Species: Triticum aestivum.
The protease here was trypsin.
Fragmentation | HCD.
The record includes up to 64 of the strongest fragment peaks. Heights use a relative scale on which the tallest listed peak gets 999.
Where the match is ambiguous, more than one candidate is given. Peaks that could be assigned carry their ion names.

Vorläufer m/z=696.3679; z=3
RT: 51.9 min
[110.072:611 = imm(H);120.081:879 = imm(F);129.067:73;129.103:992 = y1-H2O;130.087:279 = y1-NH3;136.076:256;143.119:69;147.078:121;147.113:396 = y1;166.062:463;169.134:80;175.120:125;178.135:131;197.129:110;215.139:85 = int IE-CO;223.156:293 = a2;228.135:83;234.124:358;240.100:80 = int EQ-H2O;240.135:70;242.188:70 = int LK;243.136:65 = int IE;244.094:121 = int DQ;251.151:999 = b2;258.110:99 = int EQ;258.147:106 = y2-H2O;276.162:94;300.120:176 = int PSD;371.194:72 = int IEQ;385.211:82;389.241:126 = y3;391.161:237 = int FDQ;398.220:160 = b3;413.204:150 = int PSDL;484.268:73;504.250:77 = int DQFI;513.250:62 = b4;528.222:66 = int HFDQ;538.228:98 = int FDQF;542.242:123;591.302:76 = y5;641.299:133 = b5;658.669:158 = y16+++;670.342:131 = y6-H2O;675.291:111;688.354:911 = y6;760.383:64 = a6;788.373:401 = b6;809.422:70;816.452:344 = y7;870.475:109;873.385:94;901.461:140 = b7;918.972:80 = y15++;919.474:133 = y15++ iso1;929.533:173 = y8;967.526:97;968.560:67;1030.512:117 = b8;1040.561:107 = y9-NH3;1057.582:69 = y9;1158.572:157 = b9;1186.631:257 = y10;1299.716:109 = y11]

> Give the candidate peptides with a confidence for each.
1. LHFDQFIEQLKPSDLEK	0.99